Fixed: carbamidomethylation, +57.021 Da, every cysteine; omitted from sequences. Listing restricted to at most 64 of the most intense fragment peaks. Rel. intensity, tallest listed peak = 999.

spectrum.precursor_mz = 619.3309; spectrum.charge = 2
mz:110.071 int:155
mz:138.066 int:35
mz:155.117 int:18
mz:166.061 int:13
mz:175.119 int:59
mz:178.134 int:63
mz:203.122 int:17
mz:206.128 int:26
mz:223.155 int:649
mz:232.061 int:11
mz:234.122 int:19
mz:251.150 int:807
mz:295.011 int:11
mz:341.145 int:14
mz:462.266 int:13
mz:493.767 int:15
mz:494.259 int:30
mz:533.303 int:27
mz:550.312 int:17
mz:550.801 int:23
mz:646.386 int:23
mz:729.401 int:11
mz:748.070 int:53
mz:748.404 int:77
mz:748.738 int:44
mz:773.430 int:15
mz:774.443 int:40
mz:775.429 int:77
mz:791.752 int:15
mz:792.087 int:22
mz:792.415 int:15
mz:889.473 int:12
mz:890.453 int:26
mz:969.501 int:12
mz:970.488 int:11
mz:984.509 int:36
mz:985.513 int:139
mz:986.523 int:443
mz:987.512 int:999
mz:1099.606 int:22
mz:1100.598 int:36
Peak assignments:
175.12: y_1 +R
462.27: y_4 +SVT
533.30: y_5 +A
646.39: y_6 +L
775.43: y_7 +Q(+0.98)
890.45: y_8 +D
987.51: y_9 +P
494.26: y_9++
1100.60: y_10 +L
550.80: y_10++
251.15: b_2 +HL
969.50: y_9-H2O
970.49: y_9-NH3
223.16: a_2
110.07: Imm-H
Call: HLPDQ(+0.98)LASVTR
Chance of being right: 0.99
Other possibilities: none
PTMs: deamidation on Q5
Monoisotopic mass: 1236.6463 Da
Error: +0.8 ppm
Protein's organism: Homo sapiens
Precursor neutral mass: 1236.647 Da

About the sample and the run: Biological source: Homo sapiens. For digestion, trypsin was used. Fragmentation: HCD.